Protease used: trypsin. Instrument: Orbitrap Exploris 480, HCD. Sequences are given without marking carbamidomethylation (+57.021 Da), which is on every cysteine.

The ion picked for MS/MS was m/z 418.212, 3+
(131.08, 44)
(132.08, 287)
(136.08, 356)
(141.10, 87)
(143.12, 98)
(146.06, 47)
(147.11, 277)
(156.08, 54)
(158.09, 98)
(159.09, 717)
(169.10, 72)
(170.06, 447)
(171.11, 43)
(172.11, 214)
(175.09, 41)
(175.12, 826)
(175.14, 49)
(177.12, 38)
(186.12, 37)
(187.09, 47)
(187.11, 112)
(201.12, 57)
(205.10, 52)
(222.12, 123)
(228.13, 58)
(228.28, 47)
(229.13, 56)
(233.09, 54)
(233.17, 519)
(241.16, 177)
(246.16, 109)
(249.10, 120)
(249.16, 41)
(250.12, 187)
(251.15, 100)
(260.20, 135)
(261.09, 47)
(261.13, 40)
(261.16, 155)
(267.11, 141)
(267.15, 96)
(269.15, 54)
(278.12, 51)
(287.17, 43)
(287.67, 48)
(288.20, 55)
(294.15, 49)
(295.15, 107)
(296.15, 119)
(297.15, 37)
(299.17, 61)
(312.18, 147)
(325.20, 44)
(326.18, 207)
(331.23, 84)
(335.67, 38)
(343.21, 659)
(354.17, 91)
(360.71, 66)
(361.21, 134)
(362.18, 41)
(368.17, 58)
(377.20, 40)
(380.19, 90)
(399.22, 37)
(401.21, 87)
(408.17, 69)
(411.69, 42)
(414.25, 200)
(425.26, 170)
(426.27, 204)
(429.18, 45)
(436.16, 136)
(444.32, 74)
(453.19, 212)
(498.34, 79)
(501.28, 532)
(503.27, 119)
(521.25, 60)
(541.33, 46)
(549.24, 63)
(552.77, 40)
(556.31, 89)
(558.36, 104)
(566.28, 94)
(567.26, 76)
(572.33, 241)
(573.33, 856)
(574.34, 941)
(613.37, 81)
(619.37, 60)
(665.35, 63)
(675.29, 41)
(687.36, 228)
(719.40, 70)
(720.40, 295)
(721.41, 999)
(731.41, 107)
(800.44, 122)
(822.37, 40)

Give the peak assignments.
175.12 y1; 246.16 y2; 343.21 y3; 172.11 y3^2; 414.25 y4; 501.28 y5; 687.36 y6; 800.44 y7; 453.19 b3; 566.28 b4; 158.09 y1-NH3; 229.13 y2-NH3; 325.20 y3-H2O; 326.18 y3-NH3; 335.67 y6-NH3^2; 362.18 int(EHL-H2O); 380.19 int(EHL); 159.09 Imm-W

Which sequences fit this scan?
WEHLWSAPAR
P(correct): 99%
Lower-ranked matches: none found

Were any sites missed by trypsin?
Count: 0.

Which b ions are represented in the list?
b3 and b4.

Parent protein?
Methionine--tRNA ligase, cytoplasmic (BmMRS, A0A0D6A6H2), residues 462 to 471; it is shared, with other genes numbering 1.